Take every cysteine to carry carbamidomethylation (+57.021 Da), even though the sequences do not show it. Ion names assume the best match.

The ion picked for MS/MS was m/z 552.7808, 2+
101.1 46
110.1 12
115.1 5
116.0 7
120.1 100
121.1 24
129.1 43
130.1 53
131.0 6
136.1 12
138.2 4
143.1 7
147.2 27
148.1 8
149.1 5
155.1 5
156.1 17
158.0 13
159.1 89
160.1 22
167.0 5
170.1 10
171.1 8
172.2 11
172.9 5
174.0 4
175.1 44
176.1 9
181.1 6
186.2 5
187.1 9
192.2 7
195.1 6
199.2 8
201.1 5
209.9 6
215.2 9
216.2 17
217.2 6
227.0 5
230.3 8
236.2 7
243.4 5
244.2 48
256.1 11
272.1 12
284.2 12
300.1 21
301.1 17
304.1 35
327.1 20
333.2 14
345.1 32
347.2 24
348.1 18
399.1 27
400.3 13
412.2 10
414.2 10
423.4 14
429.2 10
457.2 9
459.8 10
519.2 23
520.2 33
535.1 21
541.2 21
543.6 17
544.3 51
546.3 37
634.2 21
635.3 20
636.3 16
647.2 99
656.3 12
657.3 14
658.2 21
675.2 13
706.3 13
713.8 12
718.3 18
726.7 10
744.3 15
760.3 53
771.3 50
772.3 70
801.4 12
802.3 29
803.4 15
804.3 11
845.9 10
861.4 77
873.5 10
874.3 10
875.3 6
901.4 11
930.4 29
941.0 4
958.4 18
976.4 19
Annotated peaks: 175.1 (y1) | 304.1 (y2) | 546.3 (y4) | 647.2 (y5) | 760.3 (y6) | 861.4 (y7) | 244.2 (b2) | 345.1 (b3) | 801.4 (b7) | 930.4 (b8) | 227.0 (b2-NH3) | 327.1 (b3-H2O) | 541.2 (b5-H2O) | 216.2 (a2)
Top hit: ENTITELER (confident)
Modified residues: none; Formula: C45H77N13O19; Calculated mass: 1103.5459 Da; Intensity explained: 26%; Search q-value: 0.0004; Observed mass: 1103.547 Da; Residues the ladder does not order: E1-N2, E6-L7

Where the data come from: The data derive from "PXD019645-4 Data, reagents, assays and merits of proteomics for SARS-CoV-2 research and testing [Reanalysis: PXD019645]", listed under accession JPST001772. Enzyme: trypsin. The measurements were made on Orbitrap Fusion Lumos. Fragment masses are of low resolution, good to about 0.5 m/z.